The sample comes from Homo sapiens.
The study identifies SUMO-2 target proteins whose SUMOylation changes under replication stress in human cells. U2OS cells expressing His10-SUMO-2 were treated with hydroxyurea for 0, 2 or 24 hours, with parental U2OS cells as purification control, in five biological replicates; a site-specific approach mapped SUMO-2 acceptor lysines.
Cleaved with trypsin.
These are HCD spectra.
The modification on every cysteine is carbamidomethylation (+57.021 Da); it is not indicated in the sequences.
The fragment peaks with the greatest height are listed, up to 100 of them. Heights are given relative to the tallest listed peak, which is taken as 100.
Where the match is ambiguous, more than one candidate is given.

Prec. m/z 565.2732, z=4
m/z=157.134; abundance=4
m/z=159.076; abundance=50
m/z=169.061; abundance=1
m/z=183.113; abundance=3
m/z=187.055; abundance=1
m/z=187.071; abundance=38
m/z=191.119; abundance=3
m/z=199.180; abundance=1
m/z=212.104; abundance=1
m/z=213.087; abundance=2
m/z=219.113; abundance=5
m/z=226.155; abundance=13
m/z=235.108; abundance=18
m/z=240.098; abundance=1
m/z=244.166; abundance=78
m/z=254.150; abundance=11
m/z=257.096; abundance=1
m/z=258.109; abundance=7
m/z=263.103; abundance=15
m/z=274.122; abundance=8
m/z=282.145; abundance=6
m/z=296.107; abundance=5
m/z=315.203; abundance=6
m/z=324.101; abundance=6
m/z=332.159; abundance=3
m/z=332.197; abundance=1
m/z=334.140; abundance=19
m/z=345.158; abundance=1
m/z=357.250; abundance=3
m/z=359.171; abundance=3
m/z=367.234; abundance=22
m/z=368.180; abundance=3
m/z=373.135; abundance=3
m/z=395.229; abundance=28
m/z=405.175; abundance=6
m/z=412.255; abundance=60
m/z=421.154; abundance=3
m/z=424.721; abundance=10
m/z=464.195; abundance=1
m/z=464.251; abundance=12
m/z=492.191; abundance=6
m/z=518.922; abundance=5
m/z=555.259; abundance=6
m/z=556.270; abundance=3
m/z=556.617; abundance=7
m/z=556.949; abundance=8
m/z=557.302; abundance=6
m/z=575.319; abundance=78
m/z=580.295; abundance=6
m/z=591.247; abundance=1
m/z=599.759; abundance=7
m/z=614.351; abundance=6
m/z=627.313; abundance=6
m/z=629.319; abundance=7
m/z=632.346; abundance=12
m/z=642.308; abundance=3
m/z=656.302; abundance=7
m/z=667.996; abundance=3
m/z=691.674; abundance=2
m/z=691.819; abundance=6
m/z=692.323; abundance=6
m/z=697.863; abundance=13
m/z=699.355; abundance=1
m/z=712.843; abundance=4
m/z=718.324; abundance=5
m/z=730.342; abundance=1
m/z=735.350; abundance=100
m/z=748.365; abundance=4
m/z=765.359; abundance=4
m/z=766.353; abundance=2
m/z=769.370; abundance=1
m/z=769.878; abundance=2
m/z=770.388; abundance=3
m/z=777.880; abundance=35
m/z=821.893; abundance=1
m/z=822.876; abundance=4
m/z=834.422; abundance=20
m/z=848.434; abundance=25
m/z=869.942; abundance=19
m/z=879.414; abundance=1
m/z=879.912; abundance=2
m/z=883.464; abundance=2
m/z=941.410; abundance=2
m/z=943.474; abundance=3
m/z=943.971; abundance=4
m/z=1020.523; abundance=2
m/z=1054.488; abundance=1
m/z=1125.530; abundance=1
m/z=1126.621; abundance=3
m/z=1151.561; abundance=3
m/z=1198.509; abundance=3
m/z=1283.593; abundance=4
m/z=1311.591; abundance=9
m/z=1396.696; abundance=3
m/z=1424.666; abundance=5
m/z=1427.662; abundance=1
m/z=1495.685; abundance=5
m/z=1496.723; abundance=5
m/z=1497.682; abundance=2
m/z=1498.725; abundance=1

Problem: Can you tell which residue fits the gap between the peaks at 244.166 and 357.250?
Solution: Observed difference: 113.084. Matching residue: leucine or isoleucine (L/I). Residue mass: 113.084.

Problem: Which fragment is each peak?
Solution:
mz,ion
244.166,y2+
357.250,y3+
614.351,y5+
1126.621,y10+
632.346,y11++
697.863,y12++
777.880,y13++
518.922,y13+++
834.422,y14++
556.617,y14+++
869.942,y15++
580.295,y15+++
943.474,y16++
629.319,y16+++
187.071,b2+
258.109,b3+
373.135,b4+
591.247,b6+
765.359,b14++
226.155,y2-H2O+
769.370,y13-NH3++
169.061,b2-H2O+
240.098,b3-H2O+
159.076,a2+
332.197,internal FAI
334.140,internal ADF
345.158,internal AIC
405.175,internal AADF
556.949,y14+++ iso1
769.878,y13-NH3++ iso1
943.971,y16++ iso1

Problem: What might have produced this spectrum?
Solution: DAADFAICMHAGRLDEQLPK
Probability: 0.99